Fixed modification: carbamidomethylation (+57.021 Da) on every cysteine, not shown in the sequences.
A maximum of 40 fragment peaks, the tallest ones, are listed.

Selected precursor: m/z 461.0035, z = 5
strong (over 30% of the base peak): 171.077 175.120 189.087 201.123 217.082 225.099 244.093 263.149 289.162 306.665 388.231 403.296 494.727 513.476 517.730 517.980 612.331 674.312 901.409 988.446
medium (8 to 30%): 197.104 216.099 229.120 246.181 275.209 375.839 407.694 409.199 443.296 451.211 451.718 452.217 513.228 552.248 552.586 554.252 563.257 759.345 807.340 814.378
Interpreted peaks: 175.120 (y1) | 289.162 (y2) | 388.231 (y3) | 263.149 (y4²⁺) | 306.665 (y5²⁺) | 814.378 (y7) | 407.694 (y7²⁺) | 901.409 (y8) | 451.211 (y8²⁺) | 988.446 (y9) | 494.727 (y9²⁺) | 563.257 (y10²⁺) | 375.839 (y10³⁺) | 759.345 (y13²⁺) | 552.248 (y14³⁺) | 217.082 (b2) | 554.252 (y10-H2O²⁺) | 189.087 (a2) | 197.104 (int. SH-CO) | 216.099 (int. NT) | 225.099 (int. SH) | 244.093 (int. DQ) | 552.586 (y14³⁺ M+1)
Top hit: TDQNTSHYTQHSSSDSHVNR - 99%
Mods: none
Mass error: +0.4 ppm
Intensity explained: 61%
Backbone bonds with an ion: 12 of 19

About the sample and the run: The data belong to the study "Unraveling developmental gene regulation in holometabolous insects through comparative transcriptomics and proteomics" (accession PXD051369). organism=Bombyx mori. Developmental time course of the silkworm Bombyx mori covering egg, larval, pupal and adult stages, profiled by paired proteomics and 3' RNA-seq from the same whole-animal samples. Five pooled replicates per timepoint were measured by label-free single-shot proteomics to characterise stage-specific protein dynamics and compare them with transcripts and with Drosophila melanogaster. Conditions of this sample: material: whole animal; time: pupa, day 3 post-pupation; stage: pupa. Proteins were subjected to digestion with trypsin. MS2 spectra: HCD, acquired on Orbitrap Exploris 480.